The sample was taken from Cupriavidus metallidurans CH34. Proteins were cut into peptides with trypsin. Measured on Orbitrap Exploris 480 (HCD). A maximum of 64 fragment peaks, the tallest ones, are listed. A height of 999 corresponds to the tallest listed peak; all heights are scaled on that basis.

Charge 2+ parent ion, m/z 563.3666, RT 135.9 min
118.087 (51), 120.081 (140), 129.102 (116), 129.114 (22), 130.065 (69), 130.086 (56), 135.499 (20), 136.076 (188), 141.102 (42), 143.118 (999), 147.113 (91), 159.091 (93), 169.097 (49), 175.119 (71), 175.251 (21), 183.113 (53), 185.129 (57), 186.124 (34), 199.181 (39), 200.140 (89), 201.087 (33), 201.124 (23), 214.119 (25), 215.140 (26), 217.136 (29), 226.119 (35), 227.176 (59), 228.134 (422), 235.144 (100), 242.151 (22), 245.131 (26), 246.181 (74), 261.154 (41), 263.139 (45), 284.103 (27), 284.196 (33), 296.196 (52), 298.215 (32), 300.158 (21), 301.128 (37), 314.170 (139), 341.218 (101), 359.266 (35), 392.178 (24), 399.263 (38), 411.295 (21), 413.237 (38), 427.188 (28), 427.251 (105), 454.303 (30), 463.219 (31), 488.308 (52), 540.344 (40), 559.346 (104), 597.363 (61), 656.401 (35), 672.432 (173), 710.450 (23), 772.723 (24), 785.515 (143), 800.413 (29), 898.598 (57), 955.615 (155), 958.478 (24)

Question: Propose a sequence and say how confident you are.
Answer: {"(cam)-LGLILAEIVK": 0.85, "anything else": 0.15}

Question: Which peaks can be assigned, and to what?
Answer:
y1-H2O 129.10
y1-NH3 130.09
a1 143.12
y1 147.11
int LA 185.13
int LI-CO 199.18
a2 200.14
int AE 201.09
int LI 227.18
b2 228.13
y2 246.18
int GLI 284.20
int ILA 298.22
int LAE 314.17
b3 341.22
y3 359.27
int LILA 411.30
int AEIV 413.24
b4 454.30
y4 488.31
y5 559.35
y6 672.43
y7 785.52
y8 898.60
y9 955.62

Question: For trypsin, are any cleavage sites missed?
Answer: Zero.

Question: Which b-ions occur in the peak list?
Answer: b2, b3 and b4.